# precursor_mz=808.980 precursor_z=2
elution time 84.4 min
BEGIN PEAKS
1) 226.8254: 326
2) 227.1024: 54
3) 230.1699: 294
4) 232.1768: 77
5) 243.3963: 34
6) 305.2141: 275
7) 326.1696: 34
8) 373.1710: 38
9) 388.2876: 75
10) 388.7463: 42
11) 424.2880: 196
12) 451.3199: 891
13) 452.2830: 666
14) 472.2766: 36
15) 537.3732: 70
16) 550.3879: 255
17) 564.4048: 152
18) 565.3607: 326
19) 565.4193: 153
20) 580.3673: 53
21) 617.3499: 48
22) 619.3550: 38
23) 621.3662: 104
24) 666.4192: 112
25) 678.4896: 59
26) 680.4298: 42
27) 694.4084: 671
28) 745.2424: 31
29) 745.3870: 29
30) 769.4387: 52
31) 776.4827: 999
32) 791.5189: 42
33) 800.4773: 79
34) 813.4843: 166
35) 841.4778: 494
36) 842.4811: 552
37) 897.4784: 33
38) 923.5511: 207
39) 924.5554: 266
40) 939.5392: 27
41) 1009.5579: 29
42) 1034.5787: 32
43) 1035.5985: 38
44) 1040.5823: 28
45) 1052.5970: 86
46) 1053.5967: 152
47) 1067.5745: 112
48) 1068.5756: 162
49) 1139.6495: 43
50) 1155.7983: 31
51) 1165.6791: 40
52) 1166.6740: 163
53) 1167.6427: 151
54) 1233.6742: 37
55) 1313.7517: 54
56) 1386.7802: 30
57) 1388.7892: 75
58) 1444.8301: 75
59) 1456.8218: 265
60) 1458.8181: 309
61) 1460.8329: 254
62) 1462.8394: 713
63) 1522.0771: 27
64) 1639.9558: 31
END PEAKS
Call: (+304.21)-FIEFPEVK(+304.21) - 0.99
Calculated mass: 1615.9471 Da; Explained intensity: 49%; Bonds covered: 6 of 7
What each peak is: 227.1024 [internal PE], 305.2141 [intact tag], 326.1696 [internal PEV], 388.7463 [y4++], 424.2880 [a1], 451.3199 [y1], 452.2830 [b1], 537.3732 [a2], 550.3879 [y2], 666.4192 [a3], 694.4084 [b3], 776.4827 [y4], 813.4843 [a4], 841.4778 [b4], 923.5511 [y5], 1034.5787 [y6-H2O], 1052.5970 [y6], 1067.5745 [b6], 1165.6791 [y7]

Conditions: Proteins were proteolysed with trypsin. The peptides were measured on Orbitrap Fusion Lumos.